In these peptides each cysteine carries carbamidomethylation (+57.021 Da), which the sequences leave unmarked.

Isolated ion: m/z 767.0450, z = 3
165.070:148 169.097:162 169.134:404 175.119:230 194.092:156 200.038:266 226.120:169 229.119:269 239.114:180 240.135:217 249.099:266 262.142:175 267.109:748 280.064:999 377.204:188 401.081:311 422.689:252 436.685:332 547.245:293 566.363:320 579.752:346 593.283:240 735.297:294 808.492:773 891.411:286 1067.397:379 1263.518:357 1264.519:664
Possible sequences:
1. NKPILLEVEPVDEDDTDTEK - 90%
Modified residues: none
Calculated monoisotopic mass: 2298.1115 Da
Intensity explained: 26%
Bond coverage: 6 of 19
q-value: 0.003
Species: Bacillus subtilis
Order not shown by the fragments: N1-L5, L6-E7, V8-E9, P10-V11, D12-D15, T16-D17, T18-K20
Annotation: 377.204 [y3] | 593.283 [y5] | 1067.397 [y9] | 1263.518 [y11] | 566.363 [b5] | 808.492 [b7] | 226.120 [b2-NH3]

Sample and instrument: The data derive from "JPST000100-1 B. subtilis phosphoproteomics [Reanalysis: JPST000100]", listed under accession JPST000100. The material is from Bacillus subtilis. Sample conditions: extract: phosphopeptide enrichment. Digestion protease: trypsin. The instrument in this experiment was TripleTOF 5600.